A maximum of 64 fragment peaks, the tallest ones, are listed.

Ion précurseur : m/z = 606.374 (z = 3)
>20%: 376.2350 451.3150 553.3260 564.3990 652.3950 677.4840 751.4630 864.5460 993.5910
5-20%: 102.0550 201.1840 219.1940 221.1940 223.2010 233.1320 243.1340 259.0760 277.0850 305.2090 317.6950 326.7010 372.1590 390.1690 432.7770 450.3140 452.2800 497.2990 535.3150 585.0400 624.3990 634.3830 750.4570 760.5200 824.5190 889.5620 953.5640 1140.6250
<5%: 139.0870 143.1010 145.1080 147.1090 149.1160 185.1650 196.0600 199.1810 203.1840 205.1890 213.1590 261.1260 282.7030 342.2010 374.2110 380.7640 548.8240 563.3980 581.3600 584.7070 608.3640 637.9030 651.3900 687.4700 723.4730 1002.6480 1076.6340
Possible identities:
* [+304.2054]-FTVVLEM[+15.9949]LIK[+304.2054] (confident, 99%)
Mods: an iTRAQ 8-plex tag on the N-terminus, oxidation on M7 and an iTRAQ 8-plex tag on K10
Calculated monoisotopic mass: 1816.0994 Da
Explained intensity: 78%
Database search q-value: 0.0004
From protein: Vacuolar ATP synthase subunit D (PHATRDRAFT_51058, B7G360)
Residues: 134-143
Organism: Phaeodactylum tricornutum
Measured neutral mass: 1816.100 Da
Order not shown by the fragments: none
Fragment assignments:
Imm-E: 102.06
int. VL-CO: 185.17
int. VL: 213.16
int. M[+15.9949]L-CO: 233.13
int. LE: 243.13
int. EM[+15.9949]-H2O: 259.08
int. M[+15.9949]L: 261.13
int. EM[+15.9949]: 277.09
y2²⁺: 282.70
whole tag: 305.21
int. VLE: 342.20
int. LEM[+15.9949]-H2O: 372.16
int. M[+15.9949]LI: 374.21
int. LEM[+15.9949]: 390.17
y1: 451.32
b1: 452.28
b2-H2O: 535.32
b2: 553.33
y2: 564.40
p-CH4SO³⁺: 585.04
a3: 624.40
b3-H2O: 634.38
b3: 652.40
y3: 677.48
a4: 723.47
b4: 751.46
y4-CH4SO: 760.52
y4: 824.52
b5: 864.55
y5-CH4SO: 889.56
y5: 953.56
b6: 993.59
y6-CH4SO: 1002.65
b7: 1140.63

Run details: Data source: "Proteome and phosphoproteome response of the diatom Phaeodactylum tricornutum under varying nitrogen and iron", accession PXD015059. Material from Phaeodactylum tricornutum was analysed. Trypsin digestion, iTRAQ 8-plex labelling, fractionation, IMAC phosphopeptide enrichment for phospho runs, LC-MS/MS on LTQ Orbitrap Velos or Velos Pro. Recorded for this sample: material: cells. Proteolysis was carried out with trypsin. The peptides were measured on LTQ Orbitrap Velos.